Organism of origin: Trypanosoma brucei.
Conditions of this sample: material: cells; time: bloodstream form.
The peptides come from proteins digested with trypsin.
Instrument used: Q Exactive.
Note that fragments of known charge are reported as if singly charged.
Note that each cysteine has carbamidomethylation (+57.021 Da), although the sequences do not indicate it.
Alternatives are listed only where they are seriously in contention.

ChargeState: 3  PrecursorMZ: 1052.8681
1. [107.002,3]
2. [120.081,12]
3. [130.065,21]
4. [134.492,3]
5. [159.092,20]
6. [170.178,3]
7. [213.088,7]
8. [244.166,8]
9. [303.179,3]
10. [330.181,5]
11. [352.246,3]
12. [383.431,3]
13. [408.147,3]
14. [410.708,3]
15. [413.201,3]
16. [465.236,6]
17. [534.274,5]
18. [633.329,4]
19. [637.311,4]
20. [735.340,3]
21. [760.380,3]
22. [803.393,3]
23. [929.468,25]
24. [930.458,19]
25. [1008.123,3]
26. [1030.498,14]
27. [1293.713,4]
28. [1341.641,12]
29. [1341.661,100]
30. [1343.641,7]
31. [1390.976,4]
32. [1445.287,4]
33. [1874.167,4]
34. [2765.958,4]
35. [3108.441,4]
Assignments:
303.179 y3 +AGR
929.468 y8
465.236 y8++
1030.498 y9 +T
1341.661 y12 +PDV
534.274 b4
633.329 b5 +V
330.181 b3-H2O
213.088 internal PD
413.201 internal PDVT
120.081 imm(F)
159.092 imm(W)
Best hit: LSFWVTSNPAAQWTLLPDVTPQQICAGR
Certainty: low